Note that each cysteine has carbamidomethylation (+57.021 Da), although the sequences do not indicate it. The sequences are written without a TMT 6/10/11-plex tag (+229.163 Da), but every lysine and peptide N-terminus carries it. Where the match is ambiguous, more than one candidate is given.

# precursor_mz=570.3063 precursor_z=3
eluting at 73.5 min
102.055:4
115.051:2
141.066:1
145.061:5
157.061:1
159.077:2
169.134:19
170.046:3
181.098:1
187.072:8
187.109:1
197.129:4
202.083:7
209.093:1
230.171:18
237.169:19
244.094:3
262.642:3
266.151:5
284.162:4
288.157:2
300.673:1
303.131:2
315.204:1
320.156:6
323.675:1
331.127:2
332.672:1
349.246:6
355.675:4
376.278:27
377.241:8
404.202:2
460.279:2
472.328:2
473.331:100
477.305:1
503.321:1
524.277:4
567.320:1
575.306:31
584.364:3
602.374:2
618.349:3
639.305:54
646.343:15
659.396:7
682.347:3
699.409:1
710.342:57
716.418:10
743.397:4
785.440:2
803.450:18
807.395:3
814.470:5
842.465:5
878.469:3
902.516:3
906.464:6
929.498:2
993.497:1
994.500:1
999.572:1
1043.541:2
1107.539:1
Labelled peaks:
y2: 473.331
b4: 710.342
b3: 639.305
b3-CH4SO: 575.306
y1: 376.278
y2 2+: 237.169
PV-CO internal: 169.134
intact tag: 230.171
y6: 803.450
b4-CH4SO: 646.343
y5: 716.418
DA internal: 187.072
b1: 377.241
SGG internal: 202.083
y4: 659.396
b6: 906.464
a1: 349.246
b6-CH4SO: 842.465
SG internal: 145.061
PVS-H2O internal: 266.151
b5-CH4SO: 743.397
PV internal: 197.129
b2: 524.277
PVS internal: 284.162
imm(E): 102.055
GGE internal: 244.094
a6: 878.469
a4: 682.347
b5: 807.395
y3-H2O: 584.364
y7: 902.516
SGGE internal: 331.127
y6-H2O: 785.440
y3: 602.374
b9-CH4SO: 1043.541
GG internal: 115.051
b7-CH4SO: 929.498
b2-CH4SO: 460.279
DA-CO internal: 159.077
b9: 1107.539
y8: 999.572
VS internal: 187.109
b7 13C: 994.500
b7: 993.497
Leading candidate: FM[Oxidation]DAPVSGGEPK [almost certain]
Modifications: oxidation on M2; Precursor error: +3.7 ppm; Share of listed intensity explained: 91%; Bond coverage: 11 of 11; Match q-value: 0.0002; Source protein: 2-hydroxy-3-oxopropionate reductase (Dhaf_1173, B8G116); Protein positions: 115-126; Order taken from the database: none

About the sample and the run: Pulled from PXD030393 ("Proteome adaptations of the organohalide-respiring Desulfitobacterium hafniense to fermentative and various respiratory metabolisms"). The sample comes from Desulfitobacterium hafniense DCB-2. Experimental condition: strain: DCB-2; material: cells; extract: OFF-Gel peptide fraction; fraction: 02. The enzyme used for digestion was trypsin. Spectra were acquired by HCD fragmentation; the instrument was Orbitrap Fusion Lumos.